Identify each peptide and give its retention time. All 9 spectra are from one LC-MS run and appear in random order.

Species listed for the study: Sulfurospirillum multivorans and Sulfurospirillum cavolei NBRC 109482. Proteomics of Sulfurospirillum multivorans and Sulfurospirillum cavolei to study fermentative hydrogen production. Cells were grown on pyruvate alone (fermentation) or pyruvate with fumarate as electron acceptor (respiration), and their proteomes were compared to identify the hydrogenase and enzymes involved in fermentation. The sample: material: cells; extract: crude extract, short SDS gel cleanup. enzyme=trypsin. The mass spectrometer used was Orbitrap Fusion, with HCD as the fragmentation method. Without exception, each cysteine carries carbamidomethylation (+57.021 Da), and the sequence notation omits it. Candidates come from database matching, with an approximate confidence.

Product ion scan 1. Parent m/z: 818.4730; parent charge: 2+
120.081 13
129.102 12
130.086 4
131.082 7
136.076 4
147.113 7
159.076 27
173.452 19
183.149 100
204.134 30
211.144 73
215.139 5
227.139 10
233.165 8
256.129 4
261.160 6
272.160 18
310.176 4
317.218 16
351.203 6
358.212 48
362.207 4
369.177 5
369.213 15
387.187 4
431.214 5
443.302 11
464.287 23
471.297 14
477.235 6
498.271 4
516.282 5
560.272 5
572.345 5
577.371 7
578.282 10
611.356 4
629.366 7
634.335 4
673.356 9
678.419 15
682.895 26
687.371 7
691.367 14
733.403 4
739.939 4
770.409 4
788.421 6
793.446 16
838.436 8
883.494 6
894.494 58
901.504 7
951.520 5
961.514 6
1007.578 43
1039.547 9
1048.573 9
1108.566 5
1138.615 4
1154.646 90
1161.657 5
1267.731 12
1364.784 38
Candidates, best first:
1. SALPIFITDTLFIGK: 99%
Fragment matches: 147.113 y1, 204.134 y2, 317.218 y3, 464.287 y4, 577.371 y5, 678.419 y6, 793.446 y7, 894.494 y8, 1007.578 y9, 1154.646 y10, 1267.731 y11, 1364.784 y12, 682.895 y12^2+, 159.076 b2, 272.160 b3, 369.213 b4, 629.366 b6, 129.102 y1-H2O, 130.086 y1-NH3, 351.203 b4-H2O, 611.356 b6-H2O, 131.082 a2, 183.149 int(LP-CO), 211.144 int(LP), 215.139 int(IT), 233.165 int(IF-CO), 261.160 int(IF), 358.212 int(PIF), 362.207 int(FIT), 431.214 int(ITDT), 471.297 int(LPIF), 477.235 int(FITD), 572.345 int(PIFIT), 687.371 int(PIFITD), 120.081 imm F
Probable co-eluting peptide: VQVEHTITEAITGIDIVQSMIR [z=3] - 634.335 y5, 733.403 y6, 961.514 y8, 1108.566 b10
Eluted at 89.8 min

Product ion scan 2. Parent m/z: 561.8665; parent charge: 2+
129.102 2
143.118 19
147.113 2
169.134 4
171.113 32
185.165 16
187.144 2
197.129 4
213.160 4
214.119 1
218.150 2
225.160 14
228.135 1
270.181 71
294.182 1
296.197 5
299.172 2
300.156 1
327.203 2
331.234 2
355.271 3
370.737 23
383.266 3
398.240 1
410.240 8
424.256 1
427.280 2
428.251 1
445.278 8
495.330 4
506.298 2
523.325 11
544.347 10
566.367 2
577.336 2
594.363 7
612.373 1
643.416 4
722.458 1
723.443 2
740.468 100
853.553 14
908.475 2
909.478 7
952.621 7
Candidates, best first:
1. GIVIPVVNLAK: 99%
Fragment matches: 147.113 y1, 218.150 y2, 331.234 y3, 445.278 y4, 544.347 y5, 643.416 y6, 740.468 y7, 370.737 y7^2+, 853.553 y8, 427.280 y8^2+, 952.621 y9, 171.113 b2, 270.181 b3, 383.266 b4, 129.102 y1-H2O, 428.251 y4-NH3, 723.443 y7-NH3, 143.118 a2, 355.271 a4, 169.134 int(PV-CO), 185.165 int(IV-CO), 197.129 int(PV), 213.160 int(IV), 214.119 int(VN), 228.135 int(NL), 296.197 int(PVV), 299.172 int(NLA), 327.203 int(VNL), 398.240 int(VNLA), 410.240 int(PVVN), 523.325 int(PVVNL), 594.363 int(PVVNLA)
Eluted at 61.2 min

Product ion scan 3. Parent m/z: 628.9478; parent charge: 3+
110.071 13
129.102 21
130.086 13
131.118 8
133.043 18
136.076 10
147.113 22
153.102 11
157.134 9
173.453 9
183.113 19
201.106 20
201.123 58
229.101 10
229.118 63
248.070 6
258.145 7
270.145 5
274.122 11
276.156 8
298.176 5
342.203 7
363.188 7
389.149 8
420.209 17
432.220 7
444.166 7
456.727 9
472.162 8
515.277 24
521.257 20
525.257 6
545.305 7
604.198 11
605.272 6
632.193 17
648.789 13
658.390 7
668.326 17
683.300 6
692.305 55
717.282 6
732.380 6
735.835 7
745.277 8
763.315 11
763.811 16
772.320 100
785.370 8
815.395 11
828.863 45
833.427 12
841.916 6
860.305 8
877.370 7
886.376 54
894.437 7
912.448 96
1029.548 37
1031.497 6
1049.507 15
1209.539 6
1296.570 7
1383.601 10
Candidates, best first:
1. IDICSSCHPFFTGSEK: 99%
Fragment matches: 147.113 y1, 276.156 y2, 363.188 y3, 420.209 y4, 521.257 y5, 668.326 y6, 815.395 y7, 912.448 y8, 456.727 y8^2+, 1049.507 y9, 525.257 y9^2+, 1209.539 y10, 605.272 y10^2+, 1296.570 y11, 648.789 y11^2+, 1383.601 y12, 692.305 y12^2+, 772.320 y13^2+, 828.863 y14^2+, 886.376 y15^2+, 229.118 b2, 342.203 b3, 129.102 y1-H2O, 130.086 y1-NH3, 258.145 y2-H2O, 894.437 y8-H2O, 1031.497 y9-H2O, 683.300 y12-H2O^2+, 763.315 y13-H2O^2+, 763.811 y13-NH3^2+, 877.370 y15-H2O^2+, 201.123 a2, 248.070 int(CS), 274.122 int(IC), 389.149 int(DIC), 472.162 int(SSCH), 110.071 imm H, 133.043 imm C(cam)
Eluted at 47.5 min

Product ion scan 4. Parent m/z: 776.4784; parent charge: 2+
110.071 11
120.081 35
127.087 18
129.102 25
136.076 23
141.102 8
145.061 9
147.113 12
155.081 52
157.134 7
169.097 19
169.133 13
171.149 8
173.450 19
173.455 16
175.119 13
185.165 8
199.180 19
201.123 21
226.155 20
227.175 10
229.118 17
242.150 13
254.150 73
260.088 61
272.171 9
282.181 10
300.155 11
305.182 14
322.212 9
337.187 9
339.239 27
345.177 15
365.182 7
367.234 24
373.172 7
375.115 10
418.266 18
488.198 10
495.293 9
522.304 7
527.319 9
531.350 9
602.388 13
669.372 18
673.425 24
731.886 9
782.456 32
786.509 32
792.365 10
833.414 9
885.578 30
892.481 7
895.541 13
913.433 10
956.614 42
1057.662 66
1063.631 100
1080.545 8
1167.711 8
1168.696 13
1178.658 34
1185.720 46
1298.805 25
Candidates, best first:
1. GPVLQTAVIAAILGTK: 99%
Fragment matches: 147.113 y1, 305.182 y3, 418.266 y4, 531.350 y5, 602.388 y6, 673.425 y7, 786.509 y8, 885.578 y9, 956.614 y10, 1057.662 y11, 1185.720 y12, 1298.805 y13, 155.081 b2, 254.150 b3, 367.234 b4, 495.293 b5, 129.102 y1-H2O, 1167.711 y12-H2O, 1168.696 y12-NH3, 127.087 a2, 226.155 a3, 339.239 a4, 199.180 int(IL-CO), 227.175 int(IL), 242.150 int(LQ)
Probable co-eluting peptide: SGDIDPAILFYLAR [z=2] - 145.061 b2, 175.119 y1, 260.088 b3, 373.172 b4, 488.198 b5, 522.304 y4, 669.372 y5, 782.456 y6, 895.541 y7, 1063.631 y9, 1178.658 y10
Eluted at 85.3 min

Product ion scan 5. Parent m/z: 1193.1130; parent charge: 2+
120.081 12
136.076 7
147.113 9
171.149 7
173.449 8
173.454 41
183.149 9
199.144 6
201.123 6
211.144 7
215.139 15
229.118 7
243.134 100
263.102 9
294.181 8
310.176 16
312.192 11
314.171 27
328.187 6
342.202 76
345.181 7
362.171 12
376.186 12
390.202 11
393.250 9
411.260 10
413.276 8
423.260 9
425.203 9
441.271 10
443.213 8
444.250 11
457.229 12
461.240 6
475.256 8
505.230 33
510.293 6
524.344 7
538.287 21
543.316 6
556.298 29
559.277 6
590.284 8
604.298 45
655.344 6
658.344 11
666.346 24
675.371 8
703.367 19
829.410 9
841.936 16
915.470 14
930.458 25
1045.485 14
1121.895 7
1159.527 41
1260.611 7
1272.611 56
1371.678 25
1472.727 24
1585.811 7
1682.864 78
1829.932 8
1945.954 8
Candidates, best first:
1. LEVVDFPLTVINDTYGADLYK: 99%
Fragment matches: 147.113 y1, 310.176 y2, 423.260 y3, 538.287 y4, 666.346 y6, 829.410 y7, 930.458 y8, 1045.485 y9, 1159.527 y10, 1272.611 y11, 1371.678 y12, 1472.727 y13, 1585.811 y14, 1682.864 y15, 841.936 y15^2+, 1829.932 y16, 915.470 y16^2+, 243.134 b2, 342.202 b3, 441.271 b4, 556.298 b5, 703.367 b6, 1945.954 b18-NH3, 215.139 a2, 413.276 a4, 675.371 a6, 171.149 int(VV-CO), 183.149 int(PL-CO), 199.144 int(VV), 201.123 int(TV), 211.144 int(PL), 229.118 int(EV), 263.102 int(DF), 294.181 int(PLT-H2O), 312.192 int(PLT), 314.171 int(VVD), 328.187 int(EVV), 362.171 int(VDF), 411.260 int(PLTV), 443.213 int(EVVD), 461.240 int(VVDF), 524.344 int(PLTVI), 120.081 imm F, 136.076 imm Y
Eluted at 92.5 min

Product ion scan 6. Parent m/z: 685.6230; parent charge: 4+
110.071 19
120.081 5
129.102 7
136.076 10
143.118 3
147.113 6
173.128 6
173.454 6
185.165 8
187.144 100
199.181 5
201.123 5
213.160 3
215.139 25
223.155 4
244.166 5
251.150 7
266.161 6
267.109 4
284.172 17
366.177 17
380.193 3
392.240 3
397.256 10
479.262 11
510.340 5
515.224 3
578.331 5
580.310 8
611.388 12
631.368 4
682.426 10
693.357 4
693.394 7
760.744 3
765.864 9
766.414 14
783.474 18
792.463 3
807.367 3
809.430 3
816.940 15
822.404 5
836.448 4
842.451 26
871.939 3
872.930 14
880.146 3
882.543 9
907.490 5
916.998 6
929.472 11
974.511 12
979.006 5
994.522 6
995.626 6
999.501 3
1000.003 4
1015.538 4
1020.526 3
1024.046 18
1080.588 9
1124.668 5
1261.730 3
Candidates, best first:
1. TIVEHIVDSLNEQHEIVTATILHK: 99%
Fragment matches: 147.113 y1, 284.172 y2, 397.256 y3, 510.340 y4, 611.388 y5, 682.426 y6, 783.474 y7, 392.240 y7^2+, 882.543 y8, 995.626 y9, 1124.668 y10, 1261.730 y11, 631.368 y11^2+, 816.940 y14^2+, 916.998 y16^2+, 974.511 y17^2+, 1024.046 y18^2+, 1080.588 y19^2+, 766.414 y20^3+, 809.430 y21^3+, 842.451 y22^3+, 880.146 y23^3+, 215.139 b2, 580.310 b5, 693.394 b6, 792.463 b7, 907.490 b8, 994.522 b9, 872.930 b15^2+, 929.472 b16^2+, 979.006 b17^2+, 129.102 y1-H2O, 266.161 y2-H2O, 1015.538 y18-NH3^2+, 1020.526 b18-H2O^2+, 187.144 a2, 173.128 int(SL-CO), 185.165 int(IV-CO), 201.123 int(SL), 213.160 int(IV), 223.155 int(HI-CO), 251.150 int(HI), 267.109 int(EH), 366.177 int(VEH), 380.193 int(EHI), 479.262 int(IVEH), 110.071 imm H
Eluted at 74.0 min

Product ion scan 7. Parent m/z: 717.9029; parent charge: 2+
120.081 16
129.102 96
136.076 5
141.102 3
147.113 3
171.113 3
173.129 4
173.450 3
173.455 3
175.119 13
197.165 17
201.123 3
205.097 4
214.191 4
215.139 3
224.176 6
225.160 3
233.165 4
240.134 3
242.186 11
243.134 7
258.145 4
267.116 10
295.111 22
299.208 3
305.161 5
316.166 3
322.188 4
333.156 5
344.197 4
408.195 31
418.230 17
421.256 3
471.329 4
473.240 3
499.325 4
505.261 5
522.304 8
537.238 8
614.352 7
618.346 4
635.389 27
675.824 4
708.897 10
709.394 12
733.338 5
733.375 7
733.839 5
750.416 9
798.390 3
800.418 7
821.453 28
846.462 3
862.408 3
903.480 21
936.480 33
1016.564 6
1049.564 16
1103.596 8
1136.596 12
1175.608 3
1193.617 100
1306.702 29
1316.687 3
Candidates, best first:
1. KIGSLDADITVFR: 99%
Fragment matches: 175.119 y1, 322.188 y2, 421.256 y3, 522.304 y4, 635.389 y5, 750.416 y6, 821.453 y7, 936.480 y8, 1049.564 y9, 1136.596 y10, 1193.617 y11, 1306.702 y12, 242.186 b2, 299.208 b3, 499.325 b5, 614.352 b6, 800.418 b8, 305.161 y2-NH3, 1175.608 y11-H2O, 224.176 b2-H2O, 225.160 b2-NH3, 214.191 a2, 471.329 a5, 708.897 precursor-H2O^2+, 709.394 precursor-NH3^2+, 171.113 int(IG), 173.129 int(SL-CO), 201.123 int(SL), 215.139 int(IT), 240.134 int(IGS-H2O), 258.145 int(IGS), 120.081 imm F
Probable co-eluting peptide: FGQSLGIDLSPSSK [z=2] - 147.113 y1, 205.097 b2, 333.156 b3, 418.230 y4, 505.261 y5, 618.346 y6, 733.375 y7, 846.462 y8, 903.480 y9, 1016.564 y10, 1103.596 y11
Eluted at 54.1 min

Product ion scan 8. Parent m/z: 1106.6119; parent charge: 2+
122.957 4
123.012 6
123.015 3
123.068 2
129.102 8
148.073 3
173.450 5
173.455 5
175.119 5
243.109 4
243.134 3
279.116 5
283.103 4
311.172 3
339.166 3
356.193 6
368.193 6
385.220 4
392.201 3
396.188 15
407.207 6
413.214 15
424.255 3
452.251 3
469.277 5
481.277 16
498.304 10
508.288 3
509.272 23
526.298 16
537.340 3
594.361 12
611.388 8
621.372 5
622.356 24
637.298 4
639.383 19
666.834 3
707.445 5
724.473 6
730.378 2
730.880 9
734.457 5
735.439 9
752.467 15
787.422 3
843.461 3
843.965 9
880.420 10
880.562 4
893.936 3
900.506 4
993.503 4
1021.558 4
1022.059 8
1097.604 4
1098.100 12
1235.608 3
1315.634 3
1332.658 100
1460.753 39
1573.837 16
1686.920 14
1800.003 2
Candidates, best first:
1. GIGNAILIKPNQIGSVTETMR: 99%
Fragment matches: 175.119 y1, 407.207 y3, 637.298 y5, 880.420 y8, 993.503 y9, 1235.608 y11, 1332.658 y12, 666.834 y12^2+, 1460.753 y13, 730.880 y13^2+, 1573.837 y14, 787.422 y14^2+, 1686.920 y15, 843.965 y15^2+, 1800.003 y16, 900.506 y16^2+, 1021.558 y19^2+, 413.214 b5, 526.298 b6, 639.383 b7, 752.467 b8, 880.562 b9, 1315.634 y12-NH3, 396.188 b5-NH3, 508.288 b6-H2O, 509.272 b6-NH3, 621.372 b7-H2O, 622.356 b7-NH3, 734.457 b8-H2O, 735.439 b8-NH3, 385.220 a5, 498.304 a6, 611.388 a7, 724.473 a8, 1097.604 precursor-H2O^2+, 1098.100 precursor-NH3^2+, 243.109 int(NQ), 356.193 int(NQI), 1022.059 y19^2+ isotope
Eluted at 61.6 min

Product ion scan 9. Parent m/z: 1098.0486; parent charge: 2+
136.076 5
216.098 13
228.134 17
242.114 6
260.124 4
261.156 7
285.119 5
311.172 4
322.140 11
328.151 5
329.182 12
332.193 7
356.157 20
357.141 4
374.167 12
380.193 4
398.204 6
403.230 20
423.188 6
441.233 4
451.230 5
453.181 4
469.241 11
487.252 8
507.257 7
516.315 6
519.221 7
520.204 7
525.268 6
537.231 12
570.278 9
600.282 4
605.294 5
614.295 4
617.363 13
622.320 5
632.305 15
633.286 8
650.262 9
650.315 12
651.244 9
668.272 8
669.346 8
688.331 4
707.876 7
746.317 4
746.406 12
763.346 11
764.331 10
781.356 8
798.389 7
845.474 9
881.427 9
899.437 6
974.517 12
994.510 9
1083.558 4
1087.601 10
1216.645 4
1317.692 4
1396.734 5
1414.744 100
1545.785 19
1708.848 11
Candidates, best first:
1. INTSAYMPTEIEVETIAANK: 99%
Fragment matches: 261.156 y2, 332.193 y3, 403.230 y4, 516.315 y5, 617.363 y6, 746.406 y7, 845.474 y8, 974.517 y9, 1087.601 y10, 1216.645 y11, 1317.692 y12, 1414.744 y13, 707.876 y13^2+, 1545.785 y14, 1708.848 y15, 228.134 b2, 329.182 b3, 487.252 b5, 650.315 b6, 781.356 b7, 1396.734 y13-H2O, 311.172 b3-H2O, 398.204 b4-H2O, 469.241 b5-H2O, 632.305 b6-H2O, 633.286 b6-NH3, 763.346 b7-H2O, 764.331 b7-NH3, 622.320 a6, 216.098 int(NT), 242.114 int(TSA-H2O), 260.124 int(TSA), 322.140 int(SAY), 328.151 int(PTE), 374.167 int(NTSA), 423.188 int(TSAY), 441.233 int(PTEI), 453.181 int(SAYM), 570.278 int(PTEIE), 669.346 int(PTEIEV), 136.076 imm Y
Eluted at 67.0 min